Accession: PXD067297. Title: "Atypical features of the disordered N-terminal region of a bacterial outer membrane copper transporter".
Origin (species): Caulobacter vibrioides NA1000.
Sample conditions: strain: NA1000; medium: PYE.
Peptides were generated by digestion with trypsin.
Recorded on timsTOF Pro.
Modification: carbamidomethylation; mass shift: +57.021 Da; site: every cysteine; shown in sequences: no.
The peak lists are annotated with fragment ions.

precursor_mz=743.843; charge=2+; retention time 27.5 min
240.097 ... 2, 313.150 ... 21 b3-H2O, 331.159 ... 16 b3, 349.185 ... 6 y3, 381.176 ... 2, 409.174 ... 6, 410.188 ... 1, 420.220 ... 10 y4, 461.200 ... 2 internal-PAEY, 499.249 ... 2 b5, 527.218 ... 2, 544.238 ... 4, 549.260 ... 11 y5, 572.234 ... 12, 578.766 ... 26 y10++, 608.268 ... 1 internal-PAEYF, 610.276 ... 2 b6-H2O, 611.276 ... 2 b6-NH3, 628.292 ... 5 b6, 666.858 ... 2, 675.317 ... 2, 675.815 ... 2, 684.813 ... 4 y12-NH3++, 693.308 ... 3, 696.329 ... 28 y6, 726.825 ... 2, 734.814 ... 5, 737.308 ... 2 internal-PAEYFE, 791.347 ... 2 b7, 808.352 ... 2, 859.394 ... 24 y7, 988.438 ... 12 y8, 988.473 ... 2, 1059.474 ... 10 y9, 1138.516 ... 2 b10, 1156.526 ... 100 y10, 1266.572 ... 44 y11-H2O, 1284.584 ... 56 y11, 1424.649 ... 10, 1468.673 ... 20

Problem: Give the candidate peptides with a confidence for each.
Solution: TTQPAEYFEASSR
Estimated confidence: 99%
Competing matches: none

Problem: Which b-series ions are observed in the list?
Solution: b3, b5, b6, b7 and b10.

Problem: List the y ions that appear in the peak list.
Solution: y3, y4, y5, y6, y7, y8, y9, y10 and y11.